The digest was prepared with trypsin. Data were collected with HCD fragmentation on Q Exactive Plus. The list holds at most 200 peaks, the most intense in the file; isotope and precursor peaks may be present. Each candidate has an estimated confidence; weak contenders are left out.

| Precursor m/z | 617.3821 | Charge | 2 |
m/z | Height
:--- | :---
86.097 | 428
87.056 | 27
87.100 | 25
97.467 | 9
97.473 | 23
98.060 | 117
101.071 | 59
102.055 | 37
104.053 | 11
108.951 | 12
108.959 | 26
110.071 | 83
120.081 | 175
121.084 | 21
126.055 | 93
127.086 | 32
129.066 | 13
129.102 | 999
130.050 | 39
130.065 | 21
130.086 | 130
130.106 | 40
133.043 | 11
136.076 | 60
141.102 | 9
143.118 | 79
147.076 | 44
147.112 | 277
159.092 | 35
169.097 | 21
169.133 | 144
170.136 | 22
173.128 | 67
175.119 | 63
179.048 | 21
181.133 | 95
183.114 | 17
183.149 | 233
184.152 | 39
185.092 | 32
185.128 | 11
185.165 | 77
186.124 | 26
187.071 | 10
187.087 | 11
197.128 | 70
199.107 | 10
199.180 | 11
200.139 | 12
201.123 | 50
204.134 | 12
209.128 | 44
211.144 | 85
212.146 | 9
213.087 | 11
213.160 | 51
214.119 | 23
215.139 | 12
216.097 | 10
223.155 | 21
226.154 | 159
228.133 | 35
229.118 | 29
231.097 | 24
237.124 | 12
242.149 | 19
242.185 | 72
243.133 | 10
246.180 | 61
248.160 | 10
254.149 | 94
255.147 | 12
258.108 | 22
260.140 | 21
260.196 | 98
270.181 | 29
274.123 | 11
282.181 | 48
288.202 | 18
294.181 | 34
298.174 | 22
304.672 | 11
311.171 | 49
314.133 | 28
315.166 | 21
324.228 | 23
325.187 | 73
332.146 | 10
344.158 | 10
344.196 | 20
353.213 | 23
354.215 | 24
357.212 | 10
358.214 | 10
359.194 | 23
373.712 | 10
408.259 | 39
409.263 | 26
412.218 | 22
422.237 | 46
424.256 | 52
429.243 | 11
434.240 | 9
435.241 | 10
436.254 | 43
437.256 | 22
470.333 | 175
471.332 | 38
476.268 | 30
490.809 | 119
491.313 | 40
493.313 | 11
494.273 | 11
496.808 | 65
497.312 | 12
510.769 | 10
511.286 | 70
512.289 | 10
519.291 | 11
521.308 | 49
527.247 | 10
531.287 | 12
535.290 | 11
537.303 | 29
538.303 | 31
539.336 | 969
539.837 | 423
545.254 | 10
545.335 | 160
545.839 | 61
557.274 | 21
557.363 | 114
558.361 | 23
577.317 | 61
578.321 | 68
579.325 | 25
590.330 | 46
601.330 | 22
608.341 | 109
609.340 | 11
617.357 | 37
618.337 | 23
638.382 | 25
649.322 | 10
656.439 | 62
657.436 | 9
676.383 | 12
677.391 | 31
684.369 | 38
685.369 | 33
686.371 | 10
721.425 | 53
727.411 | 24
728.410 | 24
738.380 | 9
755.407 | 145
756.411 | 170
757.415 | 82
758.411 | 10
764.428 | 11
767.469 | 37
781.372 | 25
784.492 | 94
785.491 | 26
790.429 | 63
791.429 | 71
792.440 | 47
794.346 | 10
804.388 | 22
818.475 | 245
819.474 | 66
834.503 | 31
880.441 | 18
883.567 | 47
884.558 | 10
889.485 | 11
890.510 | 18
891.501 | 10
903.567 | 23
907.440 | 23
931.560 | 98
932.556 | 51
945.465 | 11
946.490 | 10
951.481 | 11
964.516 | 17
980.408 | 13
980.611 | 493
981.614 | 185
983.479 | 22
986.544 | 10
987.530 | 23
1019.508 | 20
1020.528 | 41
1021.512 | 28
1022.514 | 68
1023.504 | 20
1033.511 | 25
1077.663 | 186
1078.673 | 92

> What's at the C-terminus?
K, that is, lysine.

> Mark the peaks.
147.112 is y1+, 260.196 is y2+, 470.333 is y4+, 557.363 is y5+, 656.439 is y6+, 784.492 is y7+, 883.567 is y8+, 980.611 is y9+, 490.809 is y9++, 1077.663 is y10+, 539.336 is y10++, 254.149 is b2+, 677.391 is b6+, 764.428 is b7+, 130.086 is y1-NH3+, 242.185 is y2-H2O+, 270.181 is y5-H2O++, 767.469 is y7-NH3+, 129.102 is a1+, 226.154 is a2+, 169.133 is int PV-CO, 183.149 is int PL-CO, 185.092 is int SP, 197.128 is int PV, 200.139 is int VQ-CO, 211.144 is int PL, 228.133 is int VQ, 294.181 is int PPV, 298.174 is int SPL, 315.166 is int QVS, 324.228 is int PLI, 325.187 is int PVQ, 412.218 is int QVSP, 422.237 is int PPVQ, 424.256 is int PVQV, 511.286 is int PVQVS, 521.308 is int PPVQV, 608.341 is int PPVQVS, 86.097 is imm. L/I, 101.071 is imm. Q, 87.100 is imm. L/I M+1, 170.136 is int PV-CO M+1, 184.152 is int PL-CO M+1, 212.146 is int PL M+1, 471.332 is y4+ M+1, 491.313 is y9++ M+1, 512.289 is int PVQVS M+1, 539.837 is y10++ M+1, 609.340 is int PPVQVS M+1, 657.436 is y6+ M+1, 785.491 is y7+ M+1, 981.614 is y9+ M+1, 1078.673 is y10+ M+1

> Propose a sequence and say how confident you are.
[Carbamidomethyl]-VPPVQVSPLIK
Confidence in the match: very likely, 85%
Alternative assignments: something unlisted [long shot, 15%]

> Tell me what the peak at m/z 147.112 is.
m/z 147.112 is identified as y1+, representing the last residue (K), charge 1+.